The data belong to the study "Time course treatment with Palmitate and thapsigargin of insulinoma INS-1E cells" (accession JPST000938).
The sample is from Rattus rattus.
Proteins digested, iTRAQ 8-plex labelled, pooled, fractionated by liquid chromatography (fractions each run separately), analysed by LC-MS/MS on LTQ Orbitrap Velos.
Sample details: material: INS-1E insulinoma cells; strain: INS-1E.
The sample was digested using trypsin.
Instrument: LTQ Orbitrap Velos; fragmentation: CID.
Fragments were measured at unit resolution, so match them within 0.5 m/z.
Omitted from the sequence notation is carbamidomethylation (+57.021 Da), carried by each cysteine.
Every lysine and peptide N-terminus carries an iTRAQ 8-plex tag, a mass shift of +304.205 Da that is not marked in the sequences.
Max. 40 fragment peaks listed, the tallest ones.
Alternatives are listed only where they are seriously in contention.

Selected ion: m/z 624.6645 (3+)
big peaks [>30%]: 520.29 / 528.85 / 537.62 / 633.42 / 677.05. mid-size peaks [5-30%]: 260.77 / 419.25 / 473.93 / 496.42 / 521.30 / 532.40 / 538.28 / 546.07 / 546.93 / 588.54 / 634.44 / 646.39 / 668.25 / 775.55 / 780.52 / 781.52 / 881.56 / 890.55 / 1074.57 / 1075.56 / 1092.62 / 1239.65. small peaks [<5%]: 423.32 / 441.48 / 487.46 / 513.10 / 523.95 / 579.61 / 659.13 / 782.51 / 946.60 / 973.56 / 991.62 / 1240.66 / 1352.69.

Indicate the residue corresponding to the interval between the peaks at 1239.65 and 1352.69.
A gap of 113.04 fits leucine or isoleucine (L/I), residue mass 113.08.

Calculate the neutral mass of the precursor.
1870.972 Da, from (m/z − 1.00728) × 3.

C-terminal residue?
Arginine (R).

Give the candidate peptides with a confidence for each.
NLNEDTTFLPFTR
Confidence in the match: high, 99%
Not ruled out: -

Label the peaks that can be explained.
423.32: y3+
520.29: y4+
260.77: y4++
633.42: y5+
780.52: y6+
881.56: y7+
441.48: y7++
419.25: b1+
532.40: b2+
646.39: b3+
775.55: b4+
890.55: b5+
991.62: b6+
496.42: b6++
1092.62: b7+
1239.65: b8+
1352.69: b9+
677.05: b9++
973.56: b6-H2O+
487.46: b6-H2O++
1074.57: b7-H2O+
537.62: b7-H2O++
521.30: y4+ 13C
634.44: y5+ 13C
1075.56: b7-H2O+ 13C
1240.66: b8+ 13C

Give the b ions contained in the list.
b1, b2, b3, b4, b5, b6, b7, b8 and b9.

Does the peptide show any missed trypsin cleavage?
There are none.